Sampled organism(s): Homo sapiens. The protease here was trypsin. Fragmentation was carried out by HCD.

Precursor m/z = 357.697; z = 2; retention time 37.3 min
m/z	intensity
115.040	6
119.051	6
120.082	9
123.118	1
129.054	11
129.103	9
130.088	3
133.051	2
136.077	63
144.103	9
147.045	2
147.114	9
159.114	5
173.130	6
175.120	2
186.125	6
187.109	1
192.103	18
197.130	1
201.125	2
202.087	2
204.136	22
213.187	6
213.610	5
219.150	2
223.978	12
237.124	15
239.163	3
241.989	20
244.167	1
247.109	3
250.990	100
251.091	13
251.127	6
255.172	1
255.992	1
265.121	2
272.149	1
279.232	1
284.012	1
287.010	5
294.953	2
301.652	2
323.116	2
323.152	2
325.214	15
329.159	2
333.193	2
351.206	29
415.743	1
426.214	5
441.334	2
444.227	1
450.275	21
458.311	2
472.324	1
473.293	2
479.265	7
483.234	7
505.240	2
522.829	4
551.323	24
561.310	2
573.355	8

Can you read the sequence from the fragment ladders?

Charge 2+ and m/z 357.697 put the neutral mass of the precursor at 713.379 Da.

y series read C-terminus first; origin at water plus a proton (19.018):
y1 147.114: +128.096 = K
y2 204.136: +57.022 = G
y3 351.206: +147.070 = F
y4 450.275: +99.069 = V
y5 551.323: +101.048 = T
Going from the last y ion to the whole peptide (MH+): 163.06 = Y

The peptide YTVFGK is the match, with a theoretical mass of 713.375 Da.

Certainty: very high
Ions assigned: 147.11 y(1); 204.14 y(2); 351.21 y(3); 450.28 y(4); 551.32 y(5); 265.12 b(2); 129.10 y(1)-H2O; 130.09 y(1)-NH3; 186.13 y(2)-H2O; 187.11 y(2)-NH3; 333.19 y(3)-H2O; 247.11 b(2)-H2O; 237.12 a(2); 120.08 immonium F; 136.08 immonium Y